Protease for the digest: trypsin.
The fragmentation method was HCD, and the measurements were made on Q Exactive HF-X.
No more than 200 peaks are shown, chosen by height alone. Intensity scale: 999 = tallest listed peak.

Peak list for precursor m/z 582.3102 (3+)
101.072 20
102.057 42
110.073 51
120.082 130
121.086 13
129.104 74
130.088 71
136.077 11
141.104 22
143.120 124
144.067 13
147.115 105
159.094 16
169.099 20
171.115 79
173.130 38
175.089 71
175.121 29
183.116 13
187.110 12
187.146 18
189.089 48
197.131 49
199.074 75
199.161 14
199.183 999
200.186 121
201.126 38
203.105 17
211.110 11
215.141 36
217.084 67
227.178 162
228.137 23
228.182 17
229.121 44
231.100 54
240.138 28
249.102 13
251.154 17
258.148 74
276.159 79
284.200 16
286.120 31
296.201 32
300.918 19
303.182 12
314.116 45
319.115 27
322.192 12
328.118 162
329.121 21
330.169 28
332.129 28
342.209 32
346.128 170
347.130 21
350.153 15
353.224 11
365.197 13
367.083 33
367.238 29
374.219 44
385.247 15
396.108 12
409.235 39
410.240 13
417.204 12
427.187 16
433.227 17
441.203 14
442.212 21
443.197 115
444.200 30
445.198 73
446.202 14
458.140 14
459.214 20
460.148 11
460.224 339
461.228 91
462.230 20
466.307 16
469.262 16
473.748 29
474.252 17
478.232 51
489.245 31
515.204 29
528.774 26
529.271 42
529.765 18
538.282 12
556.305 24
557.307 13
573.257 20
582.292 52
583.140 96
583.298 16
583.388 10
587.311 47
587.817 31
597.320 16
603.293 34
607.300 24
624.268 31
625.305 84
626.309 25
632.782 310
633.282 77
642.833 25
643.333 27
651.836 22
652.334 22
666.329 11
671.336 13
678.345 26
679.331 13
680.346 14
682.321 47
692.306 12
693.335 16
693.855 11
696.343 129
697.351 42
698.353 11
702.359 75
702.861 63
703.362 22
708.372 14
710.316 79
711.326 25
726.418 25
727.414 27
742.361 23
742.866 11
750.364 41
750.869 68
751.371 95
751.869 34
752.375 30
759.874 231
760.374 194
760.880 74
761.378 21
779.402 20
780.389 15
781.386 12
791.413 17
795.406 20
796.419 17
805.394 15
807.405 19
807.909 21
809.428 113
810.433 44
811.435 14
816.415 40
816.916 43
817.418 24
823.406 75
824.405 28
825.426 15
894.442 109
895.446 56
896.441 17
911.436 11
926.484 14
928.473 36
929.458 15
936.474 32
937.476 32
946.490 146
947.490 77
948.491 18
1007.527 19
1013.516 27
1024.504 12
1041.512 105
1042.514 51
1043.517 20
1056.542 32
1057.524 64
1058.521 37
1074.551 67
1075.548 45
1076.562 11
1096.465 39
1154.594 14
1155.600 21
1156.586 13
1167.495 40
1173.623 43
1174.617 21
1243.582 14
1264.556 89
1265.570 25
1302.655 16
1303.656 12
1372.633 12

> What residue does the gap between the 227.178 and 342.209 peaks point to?
The gap amounts to 115.031; the matching residue is aspartate (D) at residue mass 115.027.

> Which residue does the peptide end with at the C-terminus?
Lysine (K)

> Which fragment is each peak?
101.07 -> imm Q; 102.06 -> imm E; 110.07 -> imm H; 120.08 -> imm F; 121.09 -> imm F M+1; 129.10 -> y1-H2O; 130.09 -> y1-NH3; 147.12 -> y1; 159.09 -> imm W; 189.09 -> DT-CO internal; 199.07 -> DT-H2O internal; 199.18 -> a2; 200.19 -> a2 M+1; 201.13 -> ID-CO internal; 203.11 -> TE-CO internal; 217.08 -> DT internal; 227.18 -> b2; 228.14 -> VQ internal; 228.18 -> b2 M+1; 229.12 -> ID internal; 231.10 -> TE internal; 251.15 -> HL internal; 258.15 -> y2-H2O; 276.16 -> y2; 314.12 -> W(ox)E-H2O internal; 322.19 -> HLA internal; 328.12 -> DTE-H2O internal; 329.12 -> DTE-H2O internal M+1; 330.17 -> IDT internal; 332.13 -> W(ox)E internal; 342.21 -> b3; 346.13 -> DTE internal; 347.13 -> DTE internal M+1; 350.15 -> FW(ox) internal; 365.20 -> VQH internal; 445.20 -> DTEV internal; 446.20 -> DTEV internal M+1; 459.21 -> IDTE internal; 460.22 -> y3-H2O; 461.23 -> y3-H2O M+1; 462.23 -> y3-H2O M+2; 469.26 -> HLAF internal; 473.75 -> y7++; 474.25 -> y7++ M+1; 478.23 -> y3; 528.77 -> y8-H2O++; 587.31 -> y9++; 587.82 -> y9++ M+1; 607.30 -> y4-H2O; 625.31 -> y4; 626.31 -> y4 M+1; 642.83 -> y10-H2O++; 643.33 -> y10-H2O++ M+1; 651.84 -> y10++; 652.33 -> y10++ M+1; 696.34 -> y5; 697.35 -> y5 M+1; 698.35 -> y5 M+2; 702.36 -> y11++; 702.86 -> y11++ M+1; 703.36 -> y11++ M+2; 750.87 -> y12-H2O++; 751.37 -> y12-H2O++ M+1; 751.87 -> y12-H2O++ M+2; 752.38 -> y12-H2O++ M+3; 759.87 -> y12++; 760.37 -> y12++ M+1; 760.88 -> y12++ M+2; 761.38 -> y12++ M+3; 791.41 -> y6-H2O; 807.41 -> y13-H2O++; 807.91 -> y13-NH3++; 809.43 -> y6; 810.43 -> y6 M+1; 811.44 -> y6 M+2; 816.42 -> y13++; 816.92 -> y13++ M+1; 817.42 -> y13++ M+2; 928.47 -> y7-H2O; 929.46 -> y7-NH3; 946.49 -> y7; 947.49 -> y7 M+1; 948.49 -> y7 M+2; 1056.54 -> y8-H2O; 1057.52 -> y8-NH3; 1058.52 -> y8-NH3 M+1; 1074.55 -> y8; 1075.55 -> y8 M+1; 1155.60 -> y9-H2O; 1156.59 -> y9-NH3; 1173.62 -> y9; 1174.62 -> y9 M+1; 1302.66 -> y10; 1303.66 -> y10 M+1

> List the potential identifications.
LIDTEVQHLAFW(ox)EK [90%]

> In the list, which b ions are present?
b2 and b3.

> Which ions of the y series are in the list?
y1, y2, y3, y4, y5, y6, y7, y8, y9, y10, y11, y12 and y13.

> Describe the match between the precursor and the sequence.
Using the theoretical m/z of 582.3017, one obtains an error of +14.6 ppm.